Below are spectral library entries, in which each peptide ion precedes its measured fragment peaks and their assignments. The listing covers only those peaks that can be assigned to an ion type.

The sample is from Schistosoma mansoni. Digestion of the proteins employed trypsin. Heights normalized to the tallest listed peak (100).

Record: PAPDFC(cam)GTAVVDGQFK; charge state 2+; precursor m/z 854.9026
129.102 30% "y1-H2O+";
130.086 14% "y1-NH3+";
133.043 12% "C(cam) immonium";
141.102 41% "a2+";
147.113 24% "y1+";
169.097 32% "b2+";
185.092 28% "int(PD-CO)";
186.087 11% "int(GQ)";
213.087 100% "int(PD)";
280.110 17% "int(FC(cam)-CO)";
284.124 14% "int(APD)";
294.181 40% "y2+";
308.106 14% "int(FC(cam))";
329.182 9% "int(GTAV)";
360.155 37% "int(PDF)";
381.177 9% "b4+";
405.213 8% "y3-NH3+";
431.190 12% "int(APDF)";
479.261 81% "y4+";
520.183 15% "int(PDFC(cam))";
594.289 50% "y5+";
693.356 61% "y6+";
792.427 29% "y7+";
863.462 31% "y8+";
917.381 8% "b9+";
964.512 10% "y9+";
1003.520 7% "y10-H2O+";
1021.529 65% "y10+";
1181.556 41% "y11+";
1328.629 23% "y12+";
1443.649 12% "y13+"
Assignment confidence: 99%